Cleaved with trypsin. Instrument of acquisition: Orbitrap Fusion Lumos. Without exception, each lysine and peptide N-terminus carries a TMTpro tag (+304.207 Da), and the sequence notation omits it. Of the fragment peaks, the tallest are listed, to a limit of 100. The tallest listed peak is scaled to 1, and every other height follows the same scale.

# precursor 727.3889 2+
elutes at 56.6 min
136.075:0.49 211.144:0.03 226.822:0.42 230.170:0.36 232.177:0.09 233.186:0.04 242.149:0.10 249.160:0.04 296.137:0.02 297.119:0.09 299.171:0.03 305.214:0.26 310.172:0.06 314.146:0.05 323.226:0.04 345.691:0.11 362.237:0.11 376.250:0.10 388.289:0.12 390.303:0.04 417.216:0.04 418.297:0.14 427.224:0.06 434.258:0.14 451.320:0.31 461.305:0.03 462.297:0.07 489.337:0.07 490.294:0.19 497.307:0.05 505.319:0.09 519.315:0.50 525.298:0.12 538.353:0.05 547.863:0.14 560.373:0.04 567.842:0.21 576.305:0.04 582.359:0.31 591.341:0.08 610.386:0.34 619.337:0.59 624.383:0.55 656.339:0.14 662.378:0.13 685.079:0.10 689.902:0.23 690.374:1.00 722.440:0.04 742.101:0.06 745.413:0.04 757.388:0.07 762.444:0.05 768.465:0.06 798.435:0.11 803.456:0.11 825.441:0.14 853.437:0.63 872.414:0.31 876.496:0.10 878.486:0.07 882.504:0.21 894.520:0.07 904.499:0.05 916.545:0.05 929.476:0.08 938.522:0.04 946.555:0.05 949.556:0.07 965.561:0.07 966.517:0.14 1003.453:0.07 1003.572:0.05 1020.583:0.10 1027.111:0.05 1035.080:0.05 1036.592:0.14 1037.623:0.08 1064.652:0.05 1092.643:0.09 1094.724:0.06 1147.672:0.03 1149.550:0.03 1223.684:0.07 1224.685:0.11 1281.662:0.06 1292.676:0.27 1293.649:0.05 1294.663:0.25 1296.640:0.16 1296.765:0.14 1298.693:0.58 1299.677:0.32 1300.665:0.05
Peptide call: GYMTDMK
Certainty: near certain
Chemical formula: C51[13C]14H106N10[15N]4O18S2
Calculated monoisotopic mass: 1452.7602 Da
Matched intensity: 18%
Bond coverage: 6 of 6
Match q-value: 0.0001
Order not fixed by the main ion series: none
Fragment annotation: 136.08 Imm-Y; 305.21 cleaved tag; 362.24 b_1; 451.32 y_1; 497.31 a_2; 525.30 b_2; 582.36 y_2; 656.34 b_3; 757.39 b_4; 798.44 y_4; 872.41 b_5; 929.48 y_5; 1003.45 b_6
Further peaks fit a co-eluting peptide: IAAGADISK, 2+, precursor 727.45. Ions: 489.34 b_2; 538.35 y_2; 560.37 b_3; 803.46 b_6; 894.52 y_6; 916.55 b_7; 965.56 y_7; 1003.57 b_8; 1036.59 y_8